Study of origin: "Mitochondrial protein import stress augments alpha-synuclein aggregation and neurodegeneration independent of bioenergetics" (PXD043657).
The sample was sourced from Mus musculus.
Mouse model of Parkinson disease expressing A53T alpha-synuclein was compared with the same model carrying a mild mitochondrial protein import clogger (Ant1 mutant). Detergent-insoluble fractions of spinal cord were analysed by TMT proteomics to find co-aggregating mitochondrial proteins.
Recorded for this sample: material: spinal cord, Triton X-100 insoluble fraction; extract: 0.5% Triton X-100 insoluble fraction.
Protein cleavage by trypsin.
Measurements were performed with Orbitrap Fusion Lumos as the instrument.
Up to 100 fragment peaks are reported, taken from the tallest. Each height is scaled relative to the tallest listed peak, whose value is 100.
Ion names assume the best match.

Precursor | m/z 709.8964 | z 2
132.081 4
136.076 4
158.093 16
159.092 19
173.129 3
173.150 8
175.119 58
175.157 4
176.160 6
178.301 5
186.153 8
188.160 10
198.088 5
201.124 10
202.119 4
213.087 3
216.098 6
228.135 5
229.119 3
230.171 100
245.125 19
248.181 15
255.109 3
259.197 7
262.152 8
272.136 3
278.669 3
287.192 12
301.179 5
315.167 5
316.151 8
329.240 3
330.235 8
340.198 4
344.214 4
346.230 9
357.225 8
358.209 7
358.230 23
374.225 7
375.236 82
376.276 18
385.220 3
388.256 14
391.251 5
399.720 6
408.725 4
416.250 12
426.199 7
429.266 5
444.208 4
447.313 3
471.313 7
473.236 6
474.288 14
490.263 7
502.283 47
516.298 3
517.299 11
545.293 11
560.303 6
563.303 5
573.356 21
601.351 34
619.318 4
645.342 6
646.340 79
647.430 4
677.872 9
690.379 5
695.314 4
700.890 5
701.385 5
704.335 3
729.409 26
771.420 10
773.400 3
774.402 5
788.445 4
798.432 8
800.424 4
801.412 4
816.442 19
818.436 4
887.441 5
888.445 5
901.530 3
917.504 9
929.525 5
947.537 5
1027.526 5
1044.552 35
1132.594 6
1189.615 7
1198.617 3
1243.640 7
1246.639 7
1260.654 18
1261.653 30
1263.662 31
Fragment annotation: 158.093 y1-NH3, 173.129 SL-CO internal, 175.119 y1, 198.088 SQ-H2O internal, 201.124 SL internal, 216.098 SQ internal, 228.135 QV internal, 229.119 LD internal, 230.171 whole tag, 245.125 y2-NH3, 259.197 a1, 262.152 y2, 287.192 b1, 315.167 SQV internal, 316.151 SLD internal, 346.230 a2, 357.225 y3-H2O, 358.209 y3-NH3, 374.225 b2, 375.236 y3, 444.208 QSLD internal, 473.236 y4-NH3, 474.288 a3, 490.263 y4, 502.283 b3, 573.356 a4, 601.351 b4, 690.379 y6, 700.890 p-H2O^2+, 701.385 p-NH3^2+, 729.409 b5, 788.445 a6, 798.432 b6-H2O, 800.424 y7-H2O, 801.412 y7-NH3, 816.442 b6, 818.436 y7, 901.530 a7, 917.504 y8, 929.525 b7, 1027.526 b8-NH3, 1044.552 b8, 1132.594 y10
Match: (+229.16)-GSQVQSLDLSR (99%)
Precursor mass error: +3.8 ppm
Intensity explained: 56%
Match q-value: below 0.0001
From protein: Laminin subunit alpha-1 (Lama1, P19137)
Position in protein: 3056-3066
Organism: Mus musculus
Observed mass: 1417.778 Da
Order not shown by the fragments: none
Looks chimeric with: (+229.16)-QASEQNWANYSAEQNR, charge 3, m/z 709.00; its peaks: 429.266 b2, 516.298 b3, 645.342 b4, 704.335 y6, 773.400 b5, 887.441 b6